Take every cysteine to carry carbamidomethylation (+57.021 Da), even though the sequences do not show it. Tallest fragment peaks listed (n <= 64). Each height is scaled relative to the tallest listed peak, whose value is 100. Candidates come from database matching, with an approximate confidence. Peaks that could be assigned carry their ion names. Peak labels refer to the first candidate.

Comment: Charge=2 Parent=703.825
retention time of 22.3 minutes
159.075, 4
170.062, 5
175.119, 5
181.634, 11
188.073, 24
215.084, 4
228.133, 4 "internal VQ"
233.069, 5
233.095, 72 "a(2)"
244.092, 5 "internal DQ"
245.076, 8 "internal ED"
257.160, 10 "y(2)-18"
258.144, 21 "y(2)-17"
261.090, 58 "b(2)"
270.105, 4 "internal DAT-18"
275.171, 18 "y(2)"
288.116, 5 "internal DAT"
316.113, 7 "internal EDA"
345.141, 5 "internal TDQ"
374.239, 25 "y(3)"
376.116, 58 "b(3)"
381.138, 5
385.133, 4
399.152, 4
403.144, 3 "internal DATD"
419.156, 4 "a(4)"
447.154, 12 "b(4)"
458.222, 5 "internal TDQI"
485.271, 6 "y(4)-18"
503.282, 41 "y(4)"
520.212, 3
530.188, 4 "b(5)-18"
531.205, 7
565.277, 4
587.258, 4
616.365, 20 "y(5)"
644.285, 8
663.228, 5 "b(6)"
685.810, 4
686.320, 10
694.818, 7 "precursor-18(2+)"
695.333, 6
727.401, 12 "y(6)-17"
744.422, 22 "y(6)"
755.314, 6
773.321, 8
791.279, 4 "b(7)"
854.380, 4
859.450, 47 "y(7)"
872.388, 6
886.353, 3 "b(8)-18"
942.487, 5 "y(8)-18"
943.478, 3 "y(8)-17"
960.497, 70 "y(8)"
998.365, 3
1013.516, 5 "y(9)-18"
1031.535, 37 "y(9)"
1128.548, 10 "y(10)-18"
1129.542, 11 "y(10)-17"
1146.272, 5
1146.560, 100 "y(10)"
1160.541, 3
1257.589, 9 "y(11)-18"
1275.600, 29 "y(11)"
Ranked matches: {"MEDATDQIEVQK": "very strong, 99%"}
PTMs: none | Calculated mass: 1405.6395 Da | Share of listed intensity explained: 84% | Bonds covered: 10 of 11 | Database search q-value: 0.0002 | Taxon: Saccharomyces cerevisiae | Observed mass: 1405.635 Da | Order not shown by the fragments: Q11-K12

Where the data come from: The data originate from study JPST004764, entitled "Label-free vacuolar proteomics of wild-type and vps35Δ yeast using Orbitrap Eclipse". The sample was prepared from Saccharomyces cerevisiae. The digesting enzyme was trypsin. Instrument: Orbitrap Eclipse, HCD.